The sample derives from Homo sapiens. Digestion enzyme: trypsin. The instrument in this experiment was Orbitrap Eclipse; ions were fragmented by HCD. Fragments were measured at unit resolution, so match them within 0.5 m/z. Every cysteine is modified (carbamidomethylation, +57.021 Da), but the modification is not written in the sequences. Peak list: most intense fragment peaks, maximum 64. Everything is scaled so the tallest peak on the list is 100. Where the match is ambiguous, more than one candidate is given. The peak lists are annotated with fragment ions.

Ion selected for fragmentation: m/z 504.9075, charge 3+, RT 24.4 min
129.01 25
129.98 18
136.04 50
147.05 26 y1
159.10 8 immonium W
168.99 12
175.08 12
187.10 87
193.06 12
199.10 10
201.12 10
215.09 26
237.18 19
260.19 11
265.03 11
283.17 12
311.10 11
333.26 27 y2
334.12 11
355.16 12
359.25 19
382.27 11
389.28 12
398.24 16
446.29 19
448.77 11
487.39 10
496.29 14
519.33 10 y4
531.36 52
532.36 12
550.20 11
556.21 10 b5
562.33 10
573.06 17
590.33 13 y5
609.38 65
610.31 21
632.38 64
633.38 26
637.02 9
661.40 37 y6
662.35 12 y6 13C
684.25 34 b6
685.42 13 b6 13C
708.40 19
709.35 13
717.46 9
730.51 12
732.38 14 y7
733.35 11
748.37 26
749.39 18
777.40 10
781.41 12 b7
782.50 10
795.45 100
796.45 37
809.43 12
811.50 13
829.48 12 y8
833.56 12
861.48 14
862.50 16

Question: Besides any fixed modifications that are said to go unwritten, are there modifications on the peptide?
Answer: No reportable modification.

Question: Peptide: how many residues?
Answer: Number of residues: 14.

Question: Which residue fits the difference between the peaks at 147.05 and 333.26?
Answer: Delta = 186.21; match: tryptophan (W) (residue mass 186.08).

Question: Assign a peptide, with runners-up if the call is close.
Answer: EHSSDQPAAASVWK, near certain

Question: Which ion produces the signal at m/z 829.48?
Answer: Assignment for m/z 829.48: y8, i.e. the last 8 residues (PAAASVWK), charge 1+.

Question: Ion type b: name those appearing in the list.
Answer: b5, b6 and b7.